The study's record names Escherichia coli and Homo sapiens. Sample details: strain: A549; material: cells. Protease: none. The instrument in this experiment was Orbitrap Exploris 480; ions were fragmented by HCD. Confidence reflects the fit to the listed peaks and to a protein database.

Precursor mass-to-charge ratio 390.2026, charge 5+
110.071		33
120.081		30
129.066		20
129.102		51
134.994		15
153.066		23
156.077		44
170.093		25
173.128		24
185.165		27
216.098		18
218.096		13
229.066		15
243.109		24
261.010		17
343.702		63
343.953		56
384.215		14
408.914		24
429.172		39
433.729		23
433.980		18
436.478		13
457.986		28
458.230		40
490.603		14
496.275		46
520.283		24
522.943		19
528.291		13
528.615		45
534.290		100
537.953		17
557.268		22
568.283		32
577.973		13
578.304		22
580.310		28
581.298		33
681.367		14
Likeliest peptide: TNMNDFKRVVGKKGESH [confident, 99%]
Formula: C82H135N27O26S; Precursor mass error: -1.3 ppm; Backbone bonds with an ion: 8 of 16; Protein match: Thioredoxin-like protein 1 (TXNL1, O43396); Residues: 273-289; Species: Homo sapiens; Order not fixed by the main ion series: T1-N2, D5-F6, K7-K12, G14-E15
Peak assignments: imm. H = 110.071; imm. F = 120.081; y1 = 156.077; b2 = 216.098; y2 = 243.109; y11(3+) = 408.914; y4 = 429.172; y13(3+) = 496.275; y14(3+) = 534.290; y5 = 557.268; y15(3+) = 577.973; y15(3+) 13C = 578.304